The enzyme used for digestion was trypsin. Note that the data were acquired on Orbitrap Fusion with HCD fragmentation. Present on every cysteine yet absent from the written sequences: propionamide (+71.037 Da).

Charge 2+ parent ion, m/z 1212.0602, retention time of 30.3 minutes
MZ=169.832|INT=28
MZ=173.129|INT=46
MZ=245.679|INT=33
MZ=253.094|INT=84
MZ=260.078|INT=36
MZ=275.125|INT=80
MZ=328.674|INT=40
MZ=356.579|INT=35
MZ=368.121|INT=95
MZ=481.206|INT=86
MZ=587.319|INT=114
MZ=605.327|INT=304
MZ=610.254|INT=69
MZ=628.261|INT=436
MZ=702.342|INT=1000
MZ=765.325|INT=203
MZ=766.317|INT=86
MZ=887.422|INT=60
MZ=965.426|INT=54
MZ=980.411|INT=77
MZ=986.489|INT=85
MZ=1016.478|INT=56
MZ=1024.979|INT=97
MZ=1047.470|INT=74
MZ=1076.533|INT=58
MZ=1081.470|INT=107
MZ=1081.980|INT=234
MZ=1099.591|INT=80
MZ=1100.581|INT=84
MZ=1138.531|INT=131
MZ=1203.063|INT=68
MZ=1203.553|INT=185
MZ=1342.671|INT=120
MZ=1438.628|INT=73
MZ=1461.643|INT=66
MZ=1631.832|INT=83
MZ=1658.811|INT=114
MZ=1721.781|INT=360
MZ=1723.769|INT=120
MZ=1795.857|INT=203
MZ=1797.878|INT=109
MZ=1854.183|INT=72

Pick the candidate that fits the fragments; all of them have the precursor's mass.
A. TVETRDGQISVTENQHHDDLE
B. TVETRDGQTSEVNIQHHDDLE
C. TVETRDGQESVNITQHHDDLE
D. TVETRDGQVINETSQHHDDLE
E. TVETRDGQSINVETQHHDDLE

Answer: D
Match counts for b and y ions: 11 for A, 11 for B, 12 for C, 16 for D and 11 for E.

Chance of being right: 99%
Explained peaks: 702.34: b6; 628.26: y5; 1721.78: y15; 1081.98: b19++; 765.33: y6; 1795.86: b16; 1203.55: prec-NH3++; 1138.53: b20++; 1342.67: b12; 587.32: b5; 1658.81: b15; 1081.47: y9; 368.12: int HDD; 481.21: int HDDL; 986.49: b9; 253.09: int HD; 1099.59: b10; 275.13: int HH; 980.41: y8; 1047.47: y18++; 610.25: y5-H2O; 1203.06: prec-H2O++; 887.42: b8; 173.13: a2